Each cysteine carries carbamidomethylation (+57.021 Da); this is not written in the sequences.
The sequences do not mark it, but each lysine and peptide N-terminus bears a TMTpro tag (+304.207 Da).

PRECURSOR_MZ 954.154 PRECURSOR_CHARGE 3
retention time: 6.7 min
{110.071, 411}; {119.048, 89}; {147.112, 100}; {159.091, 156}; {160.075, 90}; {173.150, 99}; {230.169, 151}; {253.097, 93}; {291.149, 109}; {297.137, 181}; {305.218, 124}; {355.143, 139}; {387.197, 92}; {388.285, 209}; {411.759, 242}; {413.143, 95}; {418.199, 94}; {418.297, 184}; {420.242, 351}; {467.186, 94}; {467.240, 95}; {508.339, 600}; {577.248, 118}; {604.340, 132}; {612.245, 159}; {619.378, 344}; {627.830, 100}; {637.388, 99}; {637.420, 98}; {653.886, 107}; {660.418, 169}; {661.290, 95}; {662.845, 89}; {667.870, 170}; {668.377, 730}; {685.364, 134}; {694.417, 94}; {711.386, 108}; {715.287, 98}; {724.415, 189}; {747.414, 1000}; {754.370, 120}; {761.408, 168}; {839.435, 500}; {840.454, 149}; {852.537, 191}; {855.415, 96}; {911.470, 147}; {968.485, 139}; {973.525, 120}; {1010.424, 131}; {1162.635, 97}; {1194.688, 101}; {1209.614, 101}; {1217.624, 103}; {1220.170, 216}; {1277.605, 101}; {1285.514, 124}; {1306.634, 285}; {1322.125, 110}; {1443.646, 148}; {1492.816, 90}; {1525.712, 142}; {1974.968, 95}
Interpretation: DKPEEQWWNAEDSEGK, probability 99%
Modified residues: only the fixed ones; Formula: C108[13C]21H193N25[15N]6O41; Monoisotopic mass: 2859.4497 Da; Bond coverage: 11 of 15; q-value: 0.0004; Source protein: Adapter molecule crk (CRK, P46108); Residues: 163-178
Assigned peaks:
{110.071, 411} [n/a]; {119.048, 89} [n/a]; {147.112, 100} [n/a]; {159.091, 156} [immonium W]; {160.075, 90} [n/a]; {173.150, 99} [n/a]; {230.169, 151} [n/a]; {253.097, 93} [n/a]; {291.149, 109} [n/a]; {297.137, 181} [n/a]; {305.218, 124} [n/a]; {355.143, 139} [n/a]; {387.197, 92} [n/a]; {388.285, 209} [n/a]; {411.759, 242} [n/a]; {413.143, 95} [n/a]; {418.199, 94} [n/a]; {418.297, 184} [n/a]; {420.242, 351} [b1]; {467.186, 94} [n/a]; {467.240, 95} [n/a]; {508.339, 600} [y2]; {577.248, 118} [n/a]; {604.340, 132} [b5++]; {612.245, 159} [n/a]; {619.378, 344} [y3-H2O]; {627.830, 100} [n/a]; {637.388, 99} [y3]; {637.420, 98} [n/a]; {653.886, 107} [n/a]; {660.418, 169} [n/a]; {661.290, 95} [n/a]; {662.845, 89} [n/a]; {667.870, 170} [n/a]; {668.377, 730} [b6++]; {685.364, 134} [n/a]; {694.417, 94} [n/a]; {711.386, 108} [n/a]; {715.287, 98} [n/a]; {724.415, 189} [y4]; {747.414, 1000} [n/a]; {754.370, 120} [y10-H2O++]; {761.408, 168} [b7++]; {839.435, 500} [y5]; {840.454, 149} [n/a]; {852.537, 191} [b2]; {855.415, 96} [n/a]; {911.470, 147} [b9++]; {968.485, 139} [y6]; {973.525, 120} [n/a]; {1010.424, 131} [n/a]; {1162.635, 97} [n/a]; {1194.688, 101} [n/a]; {1209.614, 101} [n/a]; {1217.624, 103} [n/a]; {1220.170, 216} [n/a]; {1277.605, 101} [n/a]; {1285.514, 124} [n/a]; {1306.634, 285} [n/a]; {1322.125, 110} [n/a]; {1443.646, 148} [n/a]; {1492.816, 90} [n/a]; {1525.712, 142} [y10]; {1974.968, 95} [n/a]

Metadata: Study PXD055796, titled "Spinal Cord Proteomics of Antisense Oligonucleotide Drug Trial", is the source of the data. The sample was obtained from Homo sapiens. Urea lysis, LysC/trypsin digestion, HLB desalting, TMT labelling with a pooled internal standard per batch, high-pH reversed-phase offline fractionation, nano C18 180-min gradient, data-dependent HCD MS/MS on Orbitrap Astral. The sample: run type: fraction series; material: spinal cord tissue; extract: high-pH reversed-phase peptide fraction; fraction: 56. The proteins were cleaved with trypsin. Instrument and fragmentation method: Orbitrap Astral, HCD.